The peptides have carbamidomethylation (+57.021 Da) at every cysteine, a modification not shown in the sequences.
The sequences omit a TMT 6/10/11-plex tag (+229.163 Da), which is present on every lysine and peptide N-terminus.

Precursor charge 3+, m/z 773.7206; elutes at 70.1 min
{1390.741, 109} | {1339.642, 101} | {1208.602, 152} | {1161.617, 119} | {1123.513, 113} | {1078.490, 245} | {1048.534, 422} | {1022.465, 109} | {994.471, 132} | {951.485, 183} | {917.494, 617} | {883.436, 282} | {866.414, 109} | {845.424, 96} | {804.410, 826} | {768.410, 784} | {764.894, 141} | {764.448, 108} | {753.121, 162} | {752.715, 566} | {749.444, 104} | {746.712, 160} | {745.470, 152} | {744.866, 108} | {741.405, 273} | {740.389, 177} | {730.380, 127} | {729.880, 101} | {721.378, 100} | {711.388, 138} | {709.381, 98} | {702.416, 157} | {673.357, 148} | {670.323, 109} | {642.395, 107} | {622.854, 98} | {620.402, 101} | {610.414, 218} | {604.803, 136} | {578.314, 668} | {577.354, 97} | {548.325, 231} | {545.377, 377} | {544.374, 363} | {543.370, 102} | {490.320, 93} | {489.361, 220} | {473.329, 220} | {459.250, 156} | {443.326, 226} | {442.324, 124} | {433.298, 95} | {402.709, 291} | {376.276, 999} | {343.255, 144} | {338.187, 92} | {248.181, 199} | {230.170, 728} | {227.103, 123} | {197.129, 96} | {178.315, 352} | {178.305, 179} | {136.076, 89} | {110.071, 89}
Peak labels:
y1: 376.276
y3: 548.325
y4: 711.388
y5: 768.410
b3: 578.314
b5: 804.410
b6: 917.494
b7: 1048.534
b8: 1161.617
y7-NH3: 994.471
immonium Y: 136.076
whole tag: 230.170
Best hit: YANPEIMIM(+15.99)ENGYGDK (confident)
Elemental formula: C96[13C]8H161N21[15N]2O32S2 | Theoretical neutral mass: 2318.1329 Da | Mass error: +3.1 ppm | Intensity explained: 40% | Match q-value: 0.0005 | Order not fixed by the main ion series: Y1-N3, P4-E5, M9-N11, G14-D15

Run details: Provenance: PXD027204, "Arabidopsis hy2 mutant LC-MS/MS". Taxon: Arabidopsis thaliana. Experimental condition: strain: Col-4; material: seedlings; genotype: wild type; medium: half-strength Murashige and Skoog, 1% sucrose, agar; fraction: 5. Proteins were proteolysed with trypsin. Instrument and fragmentation method: Orbitrap Fusion Lumos, HCD.